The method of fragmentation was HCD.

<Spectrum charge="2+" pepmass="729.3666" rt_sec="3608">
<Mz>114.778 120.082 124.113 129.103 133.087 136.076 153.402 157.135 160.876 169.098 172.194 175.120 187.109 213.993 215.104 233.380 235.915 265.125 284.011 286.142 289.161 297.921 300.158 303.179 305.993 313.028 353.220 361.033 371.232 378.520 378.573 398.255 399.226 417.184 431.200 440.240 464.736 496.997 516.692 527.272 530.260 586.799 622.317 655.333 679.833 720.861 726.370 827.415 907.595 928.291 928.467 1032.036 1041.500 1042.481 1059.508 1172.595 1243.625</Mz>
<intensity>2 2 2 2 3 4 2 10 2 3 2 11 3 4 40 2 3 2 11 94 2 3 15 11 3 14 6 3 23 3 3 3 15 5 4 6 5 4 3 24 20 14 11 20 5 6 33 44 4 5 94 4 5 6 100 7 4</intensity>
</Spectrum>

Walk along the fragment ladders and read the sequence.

A precursor at m/z 729.3666 with charge 2+ means a neutral mass of 1456.719 Da.

The y-ion series, read from the C-terminus, with a start of 19.018 (water plus a proton):
y1 175.120: +156.102 = R
y2 303.179: +128.059 = Q
y3 440.240: +137.061 = H
y4 527.272: +87.032 = S
y5 655.333: +128.061 = Q
y6 726.370: +71.037 = A
y7 827.415: +101.045 = T
y8 928.467: +101.052 = T
y9 1059.508: +131.041 = M
y10 1172.595: +113.087 = L/I
y11 1243.625: +71.030 = A
Between the last y ion and the whole peptide (MH+): 214.10 = possibly D + V (order not shown)

b ions, from the N-terminus, starting at a proton (1.007):
b2 215.104: +214.097 = possibly D + V (order not shown)
b3 286.142: +71.038 = A
b4 399.226: +113.084 = L/I

Reading, N- to C-terminus: [214.097 Da]ALMTTAQSHQR (unresolved stretches are given as masses). Leu and Ile weigh the same, so both are written L.

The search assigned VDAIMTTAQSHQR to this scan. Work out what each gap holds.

214.097: VD, 214.095 by calculation
Total: 1456.709 Da calculated, 1456.719 Da from the precursor.

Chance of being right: 99%
Peak annotations: 175.120 y1, 187.109 a2, 215.104 b2, 286.142 b3, 300.158 internal DAI, 303.179 y2, 371.232 a4, 399.226 b4, 431.200 internal DAIM, 440.240 y3, 464.736 y8++, 527.272 y4, 586.799 y10++, 622.317 y11++, 655.333 y5, 679.833 y12++, 720.861 precursor-NH3++, 726.370 y6, 827.415 y7, 928.467 y8, 1041.500 y9-H2O, 1042.481 y9-NH3, 1059.508 y9, 1172.595 y10, 1243.625 y11